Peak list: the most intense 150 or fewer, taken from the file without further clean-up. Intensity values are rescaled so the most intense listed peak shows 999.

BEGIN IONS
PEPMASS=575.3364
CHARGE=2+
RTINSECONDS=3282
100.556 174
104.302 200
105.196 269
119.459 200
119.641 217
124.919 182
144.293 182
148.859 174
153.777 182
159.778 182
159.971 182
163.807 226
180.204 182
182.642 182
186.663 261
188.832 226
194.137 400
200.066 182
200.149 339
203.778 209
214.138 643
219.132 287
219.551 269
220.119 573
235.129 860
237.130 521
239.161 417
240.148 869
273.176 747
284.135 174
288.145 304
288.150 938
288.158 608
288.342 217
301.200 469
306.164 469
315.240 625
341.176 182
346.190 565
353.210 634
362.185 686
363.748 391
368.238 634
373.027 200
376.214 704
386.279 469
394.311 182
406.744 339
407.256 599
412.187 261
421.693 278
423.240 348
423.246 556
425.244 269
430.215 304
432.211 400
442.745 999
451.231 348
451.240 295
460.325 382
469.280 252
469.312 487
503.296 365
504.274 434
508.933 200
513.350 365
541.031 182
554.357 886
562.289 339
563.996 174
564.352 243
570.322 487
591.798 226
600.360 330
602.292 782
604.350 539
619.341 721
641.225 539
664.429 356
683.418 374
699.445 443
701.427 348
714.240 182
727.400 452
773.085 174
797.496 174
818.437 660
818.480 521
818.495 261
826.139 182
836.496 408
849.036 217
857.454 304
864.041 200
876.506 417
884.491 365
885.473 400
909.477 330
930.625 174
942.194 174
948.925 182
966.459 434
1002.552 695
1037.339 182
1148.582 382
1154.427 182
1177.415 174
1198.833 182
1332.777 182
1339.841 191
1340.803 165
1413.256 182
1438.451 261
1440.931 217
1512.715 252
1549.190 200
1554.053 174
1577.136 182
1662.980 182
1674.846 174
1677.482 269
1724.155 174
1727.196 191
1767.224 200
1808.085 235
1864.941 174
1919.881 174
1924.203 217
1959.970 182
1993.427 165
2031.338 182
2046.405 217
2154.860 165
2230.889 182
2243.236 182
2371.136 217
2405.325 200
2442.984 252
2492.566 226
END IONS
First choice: DVVHPAAKTLV - 0.90
Mods: none | Molecular formula: C52H88N14O15 | Calculated mass: 1148.6554 Da | Precursor error: +2.5 ppm | Intensity explained: 5% | Bonds covered: 3 of 10 | Precursor neutral mass: 1148.658 Da | Residues whose order the peaks leave open: D1-V3, P5-K8, T9-V11
Identified fragments:
y7 699.445
y8 836.496
b4 451.231
b8 818.437
y8-H2O 818.495
b9-H2O++ 451.240

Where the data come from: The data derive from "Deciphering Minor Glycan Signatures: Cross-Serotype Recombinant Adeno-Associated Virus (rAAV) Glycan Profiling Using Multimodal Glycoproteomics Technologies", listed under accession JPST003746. The peptides result from digestion with Asp-N. Measured on timsTOF fleX MALDI-2.